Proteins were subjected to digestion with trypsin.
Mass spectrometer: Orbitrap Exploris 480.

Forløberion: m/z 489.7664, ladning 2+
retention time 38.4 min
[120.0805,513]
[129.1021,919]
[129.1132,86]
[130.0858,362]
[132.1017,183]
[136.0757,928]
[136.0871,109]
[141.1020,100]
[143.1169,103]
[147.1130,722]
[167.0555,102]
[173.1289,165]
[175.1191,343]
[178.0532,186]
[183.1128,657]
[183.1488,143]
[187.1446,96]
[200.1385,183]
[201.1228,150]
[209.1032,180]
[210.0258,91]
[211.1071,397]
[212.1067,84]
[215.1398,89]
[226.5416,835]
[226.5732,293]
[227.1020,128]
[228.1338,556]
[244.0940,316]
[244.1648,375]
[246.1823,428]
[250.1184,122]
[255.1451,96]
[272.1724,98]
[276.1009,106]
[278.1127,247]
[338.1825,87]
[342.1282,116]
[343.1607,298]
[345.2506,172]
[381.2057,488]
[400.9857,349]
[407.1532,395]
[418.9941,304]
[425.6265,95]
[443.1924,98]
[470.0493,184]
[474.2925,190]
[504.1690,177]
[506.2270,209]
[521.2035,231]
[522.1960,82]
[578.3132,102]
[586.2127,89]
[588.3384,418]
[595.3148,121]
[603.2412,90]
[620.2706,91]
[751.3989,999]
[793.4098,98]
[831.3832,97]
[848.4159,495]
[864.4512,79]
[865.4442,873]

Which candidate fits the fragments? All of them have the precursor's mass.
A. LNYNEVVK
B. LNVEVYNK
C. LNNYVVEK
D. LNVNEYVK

Candidate A: LNYNEVVK. The b and y ions that match come to 8 for A, 4 for B, 5 for C and 5 for D.

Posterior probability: 99%
Marked peaks:
129.1021: y1-H2O
130.0858: y1-NH3
136.0757: imm. Y
147.1130: y1
200.1385: a2
211.1071: b2-NH3
228.1338: b2
246.1823: y2
343.1607: internal NEV
345.2506: y3
474.2925: y4
506.2270: internal YNEV
521.2035: internal NYNE
588.3384: y5
751.3989: y6
848.4159: y7-NH3
865.4442: y7